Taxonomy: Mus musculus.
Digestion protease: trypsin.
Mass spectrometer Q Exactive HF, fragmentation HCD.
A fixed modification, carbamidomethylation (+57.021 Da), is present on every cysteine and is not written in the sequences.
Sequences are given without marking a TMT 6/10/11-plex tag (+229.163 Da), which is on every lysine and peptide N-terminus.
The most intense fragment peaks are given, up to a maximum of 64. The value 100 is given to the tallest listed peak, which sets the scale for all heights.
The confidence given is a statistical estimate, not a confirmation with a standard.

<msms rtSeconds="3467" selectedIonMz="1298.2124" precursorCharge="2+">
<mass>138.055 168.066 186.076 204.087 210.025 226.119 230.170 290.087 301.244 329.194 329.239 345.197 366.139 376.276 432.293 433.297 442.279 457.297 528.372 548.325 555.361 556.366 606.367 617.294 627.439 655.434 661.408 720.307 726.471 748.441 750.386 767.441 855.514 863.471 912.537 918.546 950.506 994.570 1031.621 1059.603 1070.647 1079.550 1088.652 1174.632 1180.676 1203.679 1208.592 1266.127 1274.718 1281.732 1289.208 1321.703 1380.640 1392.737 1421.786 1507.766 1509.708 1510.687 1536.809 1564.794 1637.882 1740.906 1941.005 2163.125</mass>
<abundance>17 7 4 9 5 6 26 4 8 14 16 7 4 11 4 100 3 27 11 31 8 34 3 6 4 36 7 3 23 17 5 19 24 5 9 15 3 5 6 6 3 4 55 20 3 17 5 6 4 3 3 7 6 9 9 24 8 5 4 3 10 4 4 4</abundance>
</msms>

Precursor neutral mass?
From (m/z − 1.00728) × 2 we get 2594.410 Da.

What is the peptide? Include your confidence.
VQVVAEGFDFAN(deam)GIGISLDGK
Match confidence: secure
Lower-ranked matches: n/a

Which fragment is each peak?
y2 at 433.297, y9 at 1088.652, b4 at 655.434, b3 at 556.366, y3 at 548.325, b2 at 457.297, tag ion at 230.170, b12 at 1507.766, b6 at 855.514, b5 at 726.471, b9 at 1174.632, y10 at 1203.679, y5 at 748.441, b1 at 329.239, y7 at 918.546, a3 at 528.372, y1 at 376.276, b7 at 912.537, b11 at 1392.737, y12 at 1421.786, a1 at 301.244, b10 at 1321.703, y4 at 661.408, y8 at 1031.621, b8 at 1059.603, y15 at 1740.906, a4 at 627.439, b19 at 2163.125, y11 at 1274.718, y13 at 1536.809, y9-18 at 1070.647, b13 at 1564.794, precursor-18(2+) at 1289.208

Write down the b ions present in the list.
b1, b2, b3, b4, b5, b6, b7, b8, b9, b10, b11, b12, b13 and b19.

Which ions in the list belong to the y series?
y1, y2, y3, y4, y5, y7, y8, y9, y10, y11, y12, y13 and y15.

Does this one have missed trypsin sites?
No missed cleavages.

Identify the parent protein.
Serum paraoxonase/arylesterase 1 (Pon1, P52430), residues 213 to 233.